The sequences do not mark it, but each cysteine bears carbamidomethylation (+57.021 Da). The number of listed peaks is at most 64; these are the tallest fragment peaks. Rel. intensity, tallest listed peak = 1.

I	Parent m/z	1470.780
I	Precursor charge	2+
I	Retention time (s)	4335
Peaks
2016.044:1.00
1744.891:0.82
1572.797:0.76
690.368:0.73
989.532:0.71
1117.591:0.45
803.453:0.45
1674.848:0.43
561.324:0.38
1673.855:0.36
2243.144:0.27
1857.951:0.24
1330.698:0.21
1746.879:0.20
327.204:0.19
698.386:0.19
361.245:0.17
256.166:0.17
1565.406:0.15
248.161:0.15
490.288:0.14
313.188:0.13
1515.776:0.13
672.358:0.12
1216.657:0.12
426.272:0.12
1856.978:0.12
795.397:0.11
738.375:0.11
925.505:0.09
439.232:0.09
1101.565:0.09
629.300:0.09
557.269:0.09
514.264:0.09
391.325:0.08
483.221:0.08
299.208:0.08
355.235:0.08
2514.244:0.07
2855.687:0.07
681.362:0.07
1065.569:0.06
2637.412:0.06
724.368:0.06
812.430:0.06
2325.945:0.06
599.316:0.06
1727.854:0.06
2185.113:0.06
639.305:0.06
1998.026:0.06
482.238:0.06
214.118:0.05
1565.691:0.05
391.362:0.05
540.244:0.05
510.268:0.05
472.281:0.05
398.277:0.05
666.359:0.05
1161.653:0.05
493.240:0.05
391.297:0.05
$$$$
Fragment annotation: y2 +TK at 248.161, y3 +I at 361.245, y4 +E at 490.288, y5 +A at 561.324, y6 +E at 690.368, y7 +I at 803.453, y8 +W at 989.532, y9 +Q at 1117.591, y10 +V at 1216.657, y11 +N at 1330.698, y13 +GQ at 1515.776, y14 +G at 1572.797, y15 +T at 1673.855, y16 +A at 1744.891, y19 +GTI at 2016.044, b3 +LAA at 256.166, b4 +A at 327.204, b5 +V at 426.272, b8 +SNA at 698.386, b10 +GG at 812.430, b11 +L at 925.505, y4-H2O at 472.281, y6-H2O at 672.358, y16-NH3 at 1727.854, y19-H2O at 1998.026, b8-NH3 at 681.362, b9-NH3 at 738.375, b10-NH3 at 795.397, b13-H2O at 1065.569, a4 at 299.208, a5 at 398.277, int NV at 214.118, int AAAV at 313.188, int QWIE at 557.269, y15 M+1 at 1674.848
Hits:
#1 LAAAVSNAGGLGTIATGGQNVQWIEAEITK - 99%
PTMs: none; Formula: C128H210N36O43; Theoretical neutral mass: 2939.5352 Da; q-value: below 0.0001; Measured neutral mass: 2939.545 Da; Order not shown by the fragments: L1-A3, S6-A8, G12-I14, G18-Q19, T29-K30

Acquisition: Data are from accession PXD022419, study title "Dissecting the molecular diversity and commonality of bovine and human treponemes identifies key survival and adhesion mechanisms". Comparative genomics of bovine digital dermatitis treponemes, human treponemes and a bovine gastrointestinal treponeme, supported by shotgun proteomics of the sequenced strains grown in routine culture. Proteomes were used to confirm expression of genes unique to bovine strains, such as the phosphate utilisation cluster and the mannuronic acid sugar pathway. Conditions of this sample: organism: Treponema phagedenis; material: cell pellet. Cleavage enzyme: trypsin. Instrument of acquisition: Q Exactive.